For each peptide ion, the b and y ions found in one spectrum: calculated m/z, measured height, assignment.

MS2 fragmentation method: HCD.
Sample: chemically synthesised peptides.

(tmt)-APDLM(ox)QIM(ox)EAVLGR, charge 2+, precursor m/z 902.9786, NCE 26
1. 175.12	0.080 (y1)
2. 232.14	0.060 (y2)
3. 301.21	1.000 (b1)
4. 345.22	0.080 (y3)
5. 398.26	0.020 (b2)
6. 444.29	0.040 (y4)
7. 513.29	0.690 (b3)
8. 515.33	0.180 (y5)
9. 626.37	0.090 (b4)
10. 644.37	0.030 (y6)
11. 752.88	0.520 (y13(2+))
12. 773.41	0.050 (b5)
13. 791.41	0.050 (y7)
14. 1032.55	0.050 (y9)
15. 1161.58	0.020 (b8)
16. 1179.59	0.050 (y10)
17. 1290.63	0.070 (b9)
18. 1292.67	0.300 (y11)
19. 1361.66	0.020 (b10)
20. 1460.73	0.040 (b11)
21. 1504.75	0.390 (y13)
22. 1573.82	0.030 (b12)
23. 1630.84	0.020 (b13)

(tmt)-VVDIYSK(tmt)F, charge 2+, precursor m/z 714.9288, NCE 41
1. 329.24	0.410 (b1)
2. 428.31	0.160 (b2)
3. 523.34	0.130 (y2)
4. 543.33	1.000 (b3)
5. 610.38	0.230 (y3)
6. 632.39	0.020 (b7(2+))
7. 656.42	0.270 (b4)
8. 773.44	0.240 (y4)
9. 819.48	0.190 (b5)
10. 886.52	0.200 (y5)
11. 906.51	0.070 (b6)
12. 1001.55	0.120 (y6)
13. 1100.62	0.150 (y7)

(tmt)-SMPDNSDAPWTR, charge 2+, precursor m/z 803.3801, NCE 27
1. 175.12	0.120 (y1)
2. 276.17	0.020 (y2)
3. 317.20	0.140 (b1)
4. 448.24	0.330 (b2)
5. 559.30	0.080 (y4)
6. 630.34	1.000 (y5)
7. 645.28	0.020 (y11(2+))
8. 660.32	0.260 (b4)
9. 774.37	0.040 (b5)
10. 946.44	0.230 (y8)
11. 976.42	0.780 (b7)
12. 1047.46	0.160 (b8)
13. 1158.52	0.210 (y10)
14. 1289.56	0.050 (y11)

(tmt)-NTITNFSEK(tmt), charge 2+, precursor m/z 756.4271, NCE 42
1. 344.21	0.750 (b1)
2. 376.28	0.940 (y1)
3. 445.26	1.000 (b2)
4. 505.32	0.270 (y2)
5. 558.34	0.340 (b3)
6. 592.35	0.430 (y3)
7. 659.39	0.260 (b4)
8. 739.42	0.190 (y4)
9. 773.44	0.350 (b5)
10. 853.46	0.140 (y5)
11. 920.50	0.190 (b6)
12. 954.51	0.320 (y6)

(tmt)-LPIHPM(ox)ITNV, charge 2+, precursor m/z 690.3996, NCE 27
1. 232.13	0.070 (y2)
2. 333.18	0.060 (y3)
3. 343.25	0.530 (b1)
4. 394.26	0.040 (b5(2+))
5. 440.31	0.020 (b2)
6. 446.26	0.050 (y4)
7. 467.77	0.770 (b6(2+))
8. 524.31	1.000 (b7(2+))
9. 553.39	0.330 (b3)
10. 574.84	0.840 (b8(2+))
11. 593.30	0.020 (y5)
12. 631.86	0.930 (b9(2+))
13. 787.50	0.020 (b5)
14. 827.41	0.100 (y7)
15. 934.54	0.040 (b6)
16. 1037.54	0.130 (y9)
17. 1047.62	0.030 (b7)

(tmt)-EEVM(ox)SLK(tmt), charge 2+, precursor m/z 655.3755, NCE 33
1. 359.21	0.900 (b1)
2. 376.28	0.990 (y1)
3. 488.26	1.000 (b2)
4. 489.36	0.360 (y2)
5. 576.39	0.450 (y3)
6. 587.32	0.630 (b3)
7. 723.43	0.140 (y4)
8. 734.36	0.090 (b4)
9. 821.39	0.060 (b5)
10. 822.50	0.070 (y5)
11. 934.48	0.070 (b6)
12. 951.54	0.090 (y6)

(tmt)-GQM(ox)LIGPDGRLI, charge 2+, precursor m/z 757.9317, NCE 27
1. 245.19	0.040 (y2)
2. 287.19	0.020 (b1)
3. 415.25	0.050 (b2)
4. 458.31	1.000 (y4)
5. 562.29	0.040 (b3)
6. 635.84	0.200 (b10(2+))
7. 670.39	0.050 (y6)
8. 675.37	0.080 (b4)
9. 692.38	0.150 (b11(2+))
10. 727.41	0.220 (y7)
11. 788.45	0.210 (b5)
12. 840.49	0.050 (y8)
13. 845.48	0.050 (b6)
14. 953.58	0.020 (y9)
15. 1057.55	0.410 (b8)

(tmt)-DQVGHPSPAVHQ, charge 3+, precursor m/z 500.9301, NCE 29
1. 147.08	0.412 (y1)
2. 276.15	0.059 (y5(2+))
3. 284.14	0.392 (y2)
4. 345.20	0.255 (b1)
5. 368.19	0.412 (y7(2+))
6. 383.71	0.647 (b5(2+))
7. 432.23	0.039 (b6(2+))
8. 436.72	0.059 (y8(2+))
9. 465.23	0.020 (y9(2+))
10. 473.26	0.118 (b2)
11. 475.75	0.294 (b7(2+))
12. 551.29	0.392 (y5)
13. 559.79	0.431 (b9(2+))
14. 572.32	0.118 (b3)
15. 609.33	1.000 (b10(2+))
16. 629.35	0.667 (b4)
17. 638.33	0.118 (y6)
18. 677.86	0.294 (b11(2+))
19. 735.38	0.471 (y7)
20. 766.40	0.392 (b5)
21. 950.49	0.020 (b7)

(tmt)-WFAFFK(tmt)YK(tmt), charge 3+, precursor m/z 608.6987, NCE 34
1. 376.28	0.340 (y1)
2. 416.25	0.530 (b1)
3. 448.80	0.130 (y3(2+))
4. 522.34	0.280 (y4(2+))
5. 539.34	0.320 (y2)
6. 563.32	0.260 (b2)
7. 595.87	0.340 (y5(2+))
8. 631.39	0.520 (y6(2+))
9. 634.36	0.220 (b3)
10. 643.38	0.260 (b6(2+))
11. 704.92	1.000 (y7(2+))
12. 724.91	0.090 (b7(2+))
13. 781.42	0.130 (b4)
14. 896.60	0.070 (y3)
15. 928.49	0.050 (b5)
16. 1043.67	0.050 (y4)